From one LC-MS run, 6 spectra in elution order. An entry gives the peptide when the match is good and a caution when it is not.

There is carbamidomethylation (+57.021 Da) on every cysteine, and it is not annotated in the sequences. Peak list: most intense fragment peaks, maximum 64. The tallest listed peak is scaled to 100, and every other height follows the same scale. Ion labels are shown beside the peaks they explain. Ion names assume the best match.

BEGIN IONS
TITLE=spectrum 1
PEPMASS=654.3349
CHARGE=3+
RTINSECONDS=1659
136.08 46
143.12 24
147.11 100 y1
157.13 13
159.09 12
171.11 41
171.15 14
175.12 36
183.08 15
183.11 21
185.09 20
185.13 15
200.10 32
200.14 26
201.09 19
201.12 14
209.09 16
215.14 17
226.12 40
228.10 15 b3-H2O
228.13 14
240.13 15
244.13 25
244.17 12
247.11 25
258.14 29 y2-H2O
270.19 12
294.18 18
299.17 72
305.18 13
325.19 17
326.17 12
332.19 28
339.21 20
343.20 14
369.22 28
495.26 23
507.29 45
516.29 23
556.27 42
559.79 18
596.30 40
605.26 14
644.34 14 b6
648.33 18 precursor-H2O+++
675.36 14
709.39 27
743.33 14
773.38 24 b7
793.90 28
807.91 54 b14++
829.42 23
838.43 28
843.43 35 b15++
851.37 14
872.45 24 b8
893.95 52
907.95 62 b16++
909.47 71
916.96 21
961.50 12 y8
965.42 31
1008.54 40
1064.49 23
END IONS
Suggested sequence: SSALREEVQSLREEAEK
Match confidence: 90%
Precursor neutral mass: 1959.983 Da
Further peaks fit a co-eluting peptide: VAQVAEITYGQK, 2+, precursor 653.85. Ions: 171.11: b2, 299.17: b3, 332.19: y3, 495.26: y4, 596.30: y5, 709.39: y6, 838.43: y7, 909.47: y8, 1008.54: y9

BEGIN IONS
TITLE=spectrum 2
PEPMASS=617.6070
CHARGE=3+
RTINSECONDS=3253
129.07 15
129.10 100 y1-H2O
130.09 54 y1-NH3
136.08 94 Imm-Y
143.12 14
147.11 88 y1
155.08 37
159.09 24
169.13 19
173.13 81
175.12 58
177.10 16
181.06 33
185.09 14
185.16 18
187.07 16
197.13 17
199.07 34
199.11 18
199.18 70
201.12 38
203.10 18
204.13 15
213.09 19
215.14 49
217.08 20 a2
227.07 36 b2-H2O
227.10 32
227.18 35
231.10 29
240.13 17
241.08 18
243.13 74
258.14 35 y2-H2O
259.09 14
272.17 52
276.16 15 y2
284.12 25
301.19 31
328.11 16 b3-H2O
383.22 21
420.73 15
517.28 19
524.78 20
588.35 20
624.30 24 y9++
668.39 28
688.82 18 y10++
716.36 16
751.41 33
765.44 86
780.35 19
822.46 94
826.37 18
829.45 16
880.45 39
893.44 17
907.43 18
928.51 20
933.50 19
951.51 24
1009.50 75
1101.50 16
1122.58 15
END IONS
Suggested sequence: EDTEEYNLRDYFEK
Match confidence: 90%
Precursor neutral mass: 1849.799 Da

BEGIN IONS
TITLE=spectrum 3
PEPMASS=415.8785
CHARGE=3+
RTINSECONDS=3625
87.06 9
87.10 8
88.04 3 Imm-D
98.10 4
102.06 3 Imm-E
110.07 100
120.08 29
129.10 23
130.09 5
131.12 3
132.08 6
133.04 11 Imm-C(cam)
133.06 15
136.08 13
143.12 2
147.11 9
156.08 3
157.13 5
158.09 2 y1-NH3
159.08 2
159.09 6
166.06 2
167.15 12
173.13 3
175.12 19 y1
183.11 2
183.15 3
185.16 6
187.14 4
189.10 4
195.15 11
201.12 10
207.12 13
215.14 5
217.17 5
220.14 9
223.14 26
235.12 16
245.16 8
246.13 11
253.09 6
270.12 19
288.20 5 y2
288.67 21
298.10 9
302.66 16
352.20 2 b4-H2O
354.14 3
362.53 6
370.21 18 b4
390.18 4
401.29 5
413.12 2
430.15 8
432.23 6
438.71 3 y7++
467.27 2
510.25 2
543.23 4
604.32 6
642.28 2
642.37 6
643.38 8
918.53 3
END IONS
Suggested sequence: QAAVDICAELR
Match confidence: 80%
Precursor neutral mass: 1244.614 Da

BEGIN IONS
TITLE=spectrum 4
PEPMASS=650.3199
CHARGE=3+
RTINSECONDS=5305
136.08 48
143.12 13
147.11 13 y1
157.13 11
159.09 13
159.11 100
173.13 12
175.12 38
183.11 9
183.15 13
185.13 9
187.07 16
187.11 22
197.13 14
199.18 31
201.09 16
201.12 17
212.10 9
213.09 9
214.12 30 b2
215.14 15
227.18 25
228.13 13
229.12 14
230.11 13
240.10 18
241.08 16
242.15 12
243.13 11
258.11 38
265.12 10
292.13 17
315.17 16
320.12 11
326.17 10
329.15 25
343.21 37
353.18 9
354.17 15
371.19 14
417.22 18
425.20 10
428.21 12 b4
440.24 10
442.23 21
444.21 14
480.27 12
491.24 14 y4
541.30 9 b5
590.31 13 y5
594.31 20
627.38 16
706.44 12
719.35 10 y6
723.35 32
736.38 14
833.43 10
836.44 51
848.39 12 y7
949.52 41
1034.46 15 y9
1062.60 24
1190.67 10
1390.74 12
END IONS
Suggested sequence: VNVDIINFGEEEVNTEK
Match confidence: 90%
Precursor neutral mass: 1947.938 Da

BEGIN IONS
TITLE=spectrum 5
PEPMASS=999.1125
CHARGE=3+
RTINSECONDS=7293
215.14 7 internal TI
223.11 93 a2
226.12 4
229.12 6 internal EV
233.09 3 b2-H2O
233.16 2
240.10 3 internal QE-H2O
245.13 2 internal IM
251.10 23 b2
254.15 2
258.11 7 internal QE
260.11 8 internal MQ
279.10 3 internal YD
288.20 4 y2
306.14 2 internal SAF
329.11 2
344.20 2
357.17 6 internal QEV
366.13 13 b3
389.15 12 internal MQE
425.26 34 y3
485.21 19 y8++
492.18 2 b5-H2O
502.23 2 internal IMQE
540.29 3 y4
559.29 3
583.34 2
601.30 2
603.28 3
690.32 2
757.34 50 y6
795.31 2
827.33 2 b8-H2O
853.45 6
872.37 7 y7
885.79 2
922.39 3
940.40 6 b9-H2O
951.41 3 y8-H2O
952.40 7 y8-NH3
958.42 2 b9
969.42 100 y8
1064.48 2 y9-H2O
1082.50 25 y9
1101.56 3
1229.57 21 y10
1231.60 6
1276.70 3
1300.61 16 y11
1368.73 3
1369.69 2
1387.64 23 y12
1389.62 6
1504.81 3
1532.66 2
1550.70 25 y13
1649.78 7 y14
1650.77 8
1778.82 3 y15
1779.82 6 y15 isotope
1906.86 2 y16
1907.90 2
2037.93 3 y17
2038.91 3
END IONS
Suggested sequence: SYDSGSFTIMQEVYSAFLPDGCDHLR
Match confidence: 99%
Precursor neutral mass: 2994.316 Da

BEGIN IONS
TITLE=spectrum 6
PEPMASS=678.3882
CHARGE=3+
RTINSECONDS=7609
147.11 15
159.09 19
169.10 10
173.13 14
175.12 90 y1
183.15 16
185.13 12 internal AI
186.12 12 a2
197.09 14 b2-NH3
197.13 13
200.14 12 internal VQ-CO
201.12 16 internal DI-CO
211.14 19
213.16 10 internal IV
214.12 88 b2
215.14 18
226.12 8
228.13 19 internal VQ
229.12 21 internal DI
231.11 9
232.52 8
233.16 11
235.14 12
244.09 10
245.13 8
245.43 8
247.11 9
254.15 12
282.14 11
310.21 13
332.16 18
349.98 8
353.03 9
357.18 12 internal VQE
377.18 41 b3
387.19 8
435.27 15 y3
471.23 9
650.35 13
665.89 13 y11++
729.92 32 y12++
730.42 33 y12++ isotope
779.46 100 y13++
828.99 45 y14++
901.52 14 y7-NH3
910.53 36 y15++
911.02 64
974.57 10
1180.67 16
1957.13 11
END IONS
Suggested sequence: VNYVVQEAIVVIRDIFR
Match confidence: 90%
Precursor neutral mass: 2032.143 Da

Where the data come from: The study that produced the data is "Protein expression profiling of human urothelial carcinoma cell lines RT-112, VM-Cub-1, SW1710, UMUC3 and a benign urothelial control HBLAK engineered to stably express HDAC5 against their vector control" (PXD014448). Species of origin: Homo sapiens. Recorded for this sample: strain: UM-UC-3; material: cultured cells; genotype: empty vector control; health: urothelial carcinoma; medium: DMEM GlutaMAX with 10% fetal calf serum. The peptides come from proteins digested with trypsin. MS instrument: Q Exactive | fragmentation: HCD.